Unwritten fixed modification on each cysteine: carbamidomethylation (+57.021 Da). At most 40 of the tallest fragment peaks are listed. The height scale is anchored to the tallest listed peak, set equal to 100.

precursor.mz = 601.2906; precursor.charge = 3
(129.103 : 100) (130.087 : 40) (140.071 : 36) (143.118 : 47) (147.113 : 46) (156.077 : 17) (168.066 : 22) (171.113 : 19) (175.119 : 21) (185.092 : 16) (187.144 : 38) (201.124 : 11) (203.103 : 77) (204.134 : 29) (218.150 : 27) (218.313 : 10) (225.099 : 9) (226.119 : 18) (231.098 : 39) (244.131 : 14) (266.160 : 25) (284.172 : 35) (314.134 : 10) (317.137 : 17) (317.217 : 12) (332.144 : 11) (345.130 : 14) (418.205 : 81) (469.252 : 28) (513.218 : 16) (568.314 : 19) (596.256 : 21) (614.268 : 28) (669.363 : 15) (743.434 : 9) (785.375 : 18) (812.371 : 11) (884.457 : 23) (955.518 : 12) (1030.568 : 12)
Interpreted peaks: 147.113 (y1); 284.172 (y2); 469.252 (y4); 568.314 (y5); 669.363 (y6); 231.098 (b2); 332.144 (b3); 129.103 (y1-H2O); 130.087 (y1-NH3); 266.160 (y2-H2O); 314.134 (b3-H2O); 785.375 (b7-H2O); 203.103 (a2)
Leading candidate: TETIDKDNSETVGQHK, 90%
Modifications: none
Share of listed intensity explained: 44%
Backbone bonds with an ion: 7 of 15
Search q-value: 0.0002
Protein: Rhs-family protein (PMI1118, B4ETQ0)
Location: 627-642
Order not shown by the fragments: T1-E2, I4-E10, G13-Q14

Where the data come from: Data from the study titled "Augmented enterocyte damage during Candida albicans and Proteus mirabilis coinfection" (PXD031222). Species listed for the study: Candida albicans and Proteus mirabilis HI4320. Experimental condition: strain: HI4320; medium: KBM cell culture medium; treatment: none (unconditioned medium); time: 5 h. Proteins were subjected to digestion with trypsin. Instrument for these spectra: Q Exactive HF.